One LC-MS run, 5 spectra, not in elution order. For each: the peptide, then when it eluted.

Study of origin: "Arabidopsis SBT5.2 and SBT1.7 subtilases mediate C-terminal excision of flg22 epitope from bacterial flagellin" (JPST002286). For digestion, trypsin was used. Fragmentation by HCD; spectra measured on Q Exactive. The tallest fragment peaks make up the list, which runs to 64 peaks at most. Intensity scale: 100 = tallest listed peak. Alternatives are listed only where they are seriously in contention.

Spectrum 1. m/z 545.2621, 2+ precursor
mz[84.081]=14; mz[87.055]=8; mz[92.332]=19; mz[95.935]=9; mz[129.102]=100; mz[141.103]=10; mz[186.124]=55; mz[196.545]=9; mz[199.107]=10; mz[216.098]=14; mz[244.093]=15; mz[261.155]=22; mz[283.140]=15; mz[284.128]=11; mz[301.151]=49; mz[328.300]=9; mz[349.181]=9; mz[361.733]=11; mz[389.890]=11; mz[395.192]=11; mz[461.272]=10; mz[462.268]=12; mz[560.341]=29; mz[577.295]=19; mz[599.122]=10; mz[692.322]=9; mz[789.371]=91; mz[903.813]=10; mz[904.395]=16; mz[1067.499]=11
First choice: GKDPDDLSSR (99%)
What each peak is: 789.371 [y7], 186.124 [b2], 301.151 [b3], 577.295 [y5], 904.395 [y8], 283.140 [b3-H2O], 84.081 [imm(K-NH3)], 462.268 [y4], 284.128 [b3-NH3], 395.192 [y7 2+], 349.181 [y3], 692.322 [y6]
RT (min): 8.5

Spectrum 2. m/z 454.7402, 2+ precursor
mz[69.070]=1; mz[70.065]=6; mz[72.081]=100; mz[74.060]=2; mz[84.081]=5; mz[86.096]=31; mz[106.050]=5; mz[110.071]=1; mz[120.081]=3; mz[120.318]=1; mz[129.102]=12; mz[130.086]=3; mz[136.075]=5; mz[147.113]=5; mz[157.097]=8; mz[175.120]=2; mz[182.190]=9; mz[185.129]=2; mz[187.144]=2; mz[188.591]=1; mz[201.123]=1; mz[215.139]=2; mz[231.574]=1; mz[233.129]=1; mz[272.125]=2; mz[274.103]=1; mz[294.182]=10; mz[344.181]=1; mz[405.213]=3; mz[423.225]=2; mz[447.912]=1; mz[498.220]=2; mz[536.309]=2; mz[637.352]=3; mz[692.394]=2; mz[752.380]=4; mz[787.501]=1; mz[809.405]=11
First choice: VGDTLEFK (99%)
What each peak is: 72.081 [imm(V)], 86.096 [imm(L/I)], 129.102 [a2], 809.405 [y7], 294.182 [y2], 157.097 [b2], 84.081 [imm(K-NH3)], 147.113 [y1], 752.380 [y6], 130.086 [y1-NH3], 405.213 [y3-H2O], 637.352 [y5], 120.081 [imm(F)], 74.060 [imm(T)], 423.225 [y3], 215.139 [internal-TL], 187.144 [internal-TL-CO], 536.309 [y4], 272.125 [b3], 344.181 [internal-TLE], 274.103 [internal-GDT]
RT (min): 17.9

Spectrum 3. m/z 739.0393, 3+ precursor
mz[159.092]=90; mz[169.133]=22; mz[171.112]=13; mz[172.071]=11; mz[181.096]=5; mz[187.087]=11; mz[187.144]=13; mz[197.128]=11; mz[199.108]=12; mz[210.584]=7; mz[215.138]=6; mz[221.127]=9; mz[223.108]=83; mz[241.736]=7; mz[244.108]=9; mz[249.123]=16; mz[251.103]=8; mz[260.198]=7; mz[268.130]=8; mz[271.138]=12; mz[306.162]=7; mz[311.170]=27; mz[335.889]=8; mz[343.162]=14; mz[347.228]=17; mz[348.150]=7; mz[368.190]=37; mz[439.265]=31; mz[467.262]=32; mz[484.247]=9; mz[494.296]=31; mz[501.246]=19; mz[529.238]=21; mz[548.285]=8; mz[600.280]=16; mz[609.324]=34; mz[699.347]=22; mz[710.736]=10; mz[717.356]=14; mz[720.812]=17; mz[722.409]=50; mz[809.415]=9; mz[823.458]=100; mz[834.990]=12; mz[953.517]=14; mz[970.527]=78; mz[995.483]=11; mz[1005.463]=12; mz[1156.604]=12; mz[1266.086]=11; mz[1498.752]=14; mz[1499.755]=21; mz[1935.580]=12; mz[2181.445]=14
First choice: SYPVNGVPTSGWFTIDFSLK (99%)
What each peak is: 823.458 [y7], 159.092 [imm(W)], 223.108 [a2], 970.527 [y8], 722.409 [y6], 368.190 [internal-PVNG], 609.324 [y5], 467.262 [internal-PVNGV], 494.296 [y4], 311.170 [internal-PVN], 699.347 [b7-H2O], 169.133 [internal-PV-CO], 1499.755 [y13 isotope], 529.238 [internal-PTSGW], 347.228 [y3], 600.280 [b6-H2O], 249.123 [internal-FT], 343.162 [internal-PTSG], 1498.752 [y13], 717.356 [b7], 171.112 [internal-PT-CO], 187.144 [internal-TI-CO], 1156.604 [y9], 199.108 [internal-PT], 271.138 [internal-VNG], 172.071 [internal-NG], 197.128 [internal-PV], 221.127 [internal-FT-CO], 244.108 [internal-GW], 251.103 [b2], 548.285 [internal-WFTI], 260.198 [y2], 348.150 [b3], 215.138 [internal-TI], 181.096 [internal-PT-H2O]
RT (min): 36.9

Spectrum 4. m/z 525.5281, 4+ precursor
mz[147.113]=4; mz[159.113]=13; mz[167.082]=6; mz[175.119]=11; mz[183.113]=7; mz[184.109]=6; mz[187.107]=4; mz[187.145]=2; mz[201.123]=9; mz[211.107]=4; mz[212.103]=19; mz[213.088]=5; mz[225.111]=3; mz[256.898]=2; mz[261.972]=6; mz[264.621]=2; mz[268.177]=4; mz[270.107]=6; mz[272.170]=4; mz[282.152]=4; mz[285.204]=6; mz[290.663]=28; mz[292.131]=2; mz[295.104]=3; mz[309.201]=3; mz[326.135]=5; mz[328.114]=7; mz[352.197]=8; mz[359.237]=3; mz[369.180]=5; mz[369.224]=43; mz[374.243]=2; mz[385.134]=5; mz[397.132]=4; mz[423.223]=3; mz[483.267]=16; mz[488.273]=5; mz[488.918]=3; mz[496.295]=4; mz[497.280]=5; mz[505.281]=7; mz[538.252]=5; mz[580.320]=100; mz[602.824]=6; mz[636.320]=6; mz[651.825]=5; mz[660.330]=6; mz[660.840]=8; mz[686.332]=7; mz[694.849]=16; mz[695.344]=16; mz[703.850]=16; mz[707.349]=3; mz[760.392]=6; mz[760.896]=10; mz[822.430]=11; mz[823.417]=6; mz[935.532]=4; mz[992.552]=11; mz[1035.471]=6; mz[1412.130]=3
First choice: KRPPIDDLGPDDSIPNPPR (99%)
What each peak is: 580.320 [y5], 369.224 [y3], 290.663 [y5 2+], 212.103 [internal-PN], 694.849 [b13-H2O 2+], 483.267 [y4], 703.850 [b13 2+], 992.552 [b9], 175.119 [y1], 760.896 [b14 2+ isotope], 201.123 [internal-SI], 352.197 [y3-NH3], 183.113 [internal-SI-H2O], 328.114 [internal-PDD], 602.824 [b11 2+], 285.204 [b2], 270.107 [internal-GPD], 184.109 [internal-PN-CO], 660.330 [b12 2+], 760.392 [b14 2+], 213.088 [internal-PD], 538.252 [internal-PPIDD], 385.134 [internal-GPDD], 651.825 [b12-NH3 2+], 272.170 [y2], 268.177 [b2-NH3], 282.152 [y5-NH3 2+], 935.532 [b8], 423.223 [internal-PPID]
RT (min): 19.0

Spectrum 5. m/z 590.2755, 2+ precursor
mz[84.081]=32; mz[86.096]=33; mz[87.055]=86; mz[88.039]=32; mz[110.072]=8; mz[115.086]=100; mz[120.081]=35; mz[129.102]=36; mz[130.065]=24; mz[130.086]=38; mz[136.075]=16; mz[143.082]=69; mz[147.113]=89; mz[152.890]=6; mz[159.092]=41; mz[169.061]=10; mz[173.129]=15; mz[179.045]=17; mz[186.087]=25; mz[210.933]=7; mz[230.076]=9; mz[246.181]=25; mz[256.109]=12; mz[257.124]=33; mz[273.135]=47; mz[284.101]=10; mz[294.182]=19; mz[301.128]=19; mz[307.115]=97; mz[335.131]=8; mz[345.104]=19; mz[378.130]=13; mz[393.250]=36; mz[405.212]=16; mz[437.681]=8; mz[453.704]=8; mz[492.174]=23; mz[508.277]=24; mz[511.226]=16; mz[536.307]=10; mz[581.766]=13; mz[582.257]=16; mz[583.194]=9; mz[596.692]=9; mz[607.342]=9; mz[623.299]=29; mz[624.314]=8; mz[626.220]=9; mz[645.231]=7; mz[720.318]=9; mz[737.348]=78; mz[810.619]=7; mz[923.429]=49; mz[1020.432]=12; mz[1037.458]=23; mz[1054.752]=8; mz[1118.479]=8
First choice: AANWNDDFVK (99%)
What each peak is: 115.086 [a2], 147.113 [y1], 87.055 [imm(N)], 737.348 [y6], 143.082 [b2], 923.429 [y7], 273.135 [internal-NW-CO], 159.092 [imm(W)], 130.086 [y1-NH3], 393.250 [y3], 129.102 [y1-H2O], 120.081 [imm(F)], 257.124 [b3], 84.081 [imm(K-NH3)], 88.039 [imm(D)], 623.299 [y5], 246.181 [y2], 186.087 [internal-AN], 508.277 [y4], 1037.458 [y8], 492.174 [internal-NDDF], 301.128 [internal-NW], 345.104 [internal-NDD], 378.130 [internal-DDF], 581.766 [precursor-NH3 2+], 1020.432 [y8-NH3], 720.318 [y6-NH3], 230.076 [internal-ND], 453.704 [y7-NH3 2+]
RT (min): 20.7